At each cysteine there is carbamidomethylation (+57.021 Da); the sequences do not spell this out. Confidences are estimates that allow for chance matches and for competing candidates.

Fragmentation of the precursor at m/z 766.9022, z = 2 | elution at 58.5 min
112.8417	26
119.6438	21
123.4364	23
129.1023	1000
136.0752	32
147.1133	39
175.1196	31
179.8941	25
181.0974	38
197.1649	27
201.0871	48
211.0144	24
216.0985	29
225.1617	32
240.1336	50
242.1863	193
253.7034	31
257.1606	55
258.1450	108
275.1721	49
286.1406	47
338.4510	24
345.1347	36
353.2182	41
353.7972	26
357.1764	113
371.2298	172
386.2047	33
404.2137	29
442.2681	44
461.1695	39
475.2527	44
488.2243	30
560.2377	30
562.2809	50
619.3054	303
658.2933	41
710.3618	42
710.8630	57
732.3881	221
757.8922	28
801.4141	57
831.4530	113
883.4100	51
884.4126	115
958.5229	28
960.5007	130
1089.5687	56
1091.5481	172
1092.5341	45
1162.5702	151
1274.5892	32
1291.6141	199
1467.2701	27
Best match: LKEAMEVIGSAEQK, 99%
Modified residues: none
Theoretical neutral mass: 1531.7916 Da
Mass error: -1.1 ppm
Matched intensity: 78%
Observed mass: 1531.790 Da
Identified fragments:
112.8417	26 <?>
119.6438	21 <?>
123.4364	23 <?>
129.1023	1000 <y1-H2O+>
136.0752	32 <?>
147.1133	39 <y1+>
175.1196	31 <?>
179.8941	25 <?>
181.0974	38 <?>
197.1649	27 <?>
201.0871	48 <int(EA)>
211.0144	24 <?>
216.0985	29 <int(GSA)>
225.1617	32 <b2-NH3+>
240.1336	50 <?>
242.1863	193 <b2+>
253.7034	31 <?>
257.1606	55 <y2-H2O+>
258.1450	108 <y2-NH3+>
275.1721	49 <y2+>
286.1406	47 <?>
338.4510	24 <?>
345.1347	36 <?>
353.2182	41 <b3-H2O+>
353.7972	26 <?>
357.1764	113 <?>
371.2298	172 <b3+>
386.2047	33 <y3-H2O+>
404.2137	29 <y3+>
442.2681	44 <b4+>
461.1695	39 <int(EAME)>
475.2527	44 <y4+>
488.2243	30 <?>
560.2377	30 <?>
562.2809	50 <y5+>
619.3054	303 <y6+>
658.2933	41 <?>
710.3618	42 <y13++>
710.8630	57 <y13++ M+1>
732.3881	221 <y7+>
757.8922	28 <precursor-H2O++>
801.4141	57 <b7+>
831.4530	113 <y8+>
883.4100	51 <?>
884.4126	115 <?>
958.5229	28 <?>
960.5007	130 <y9+>
1089.5687	56 <?>
1091.5481	172 <y10+>
1092.5341	45 <?>
1162.5702	151 <y11+>
1274.5892	32 <y12-NH3+>
1291.6141	199 <y12+>
1467.2701	27 <?>

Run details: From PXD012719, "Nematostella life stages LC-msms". Derived from Nematostella vectensis. Proteins were cut into peptides with trypsin. MS instrument: Q Exactive | fragmentation: HCD.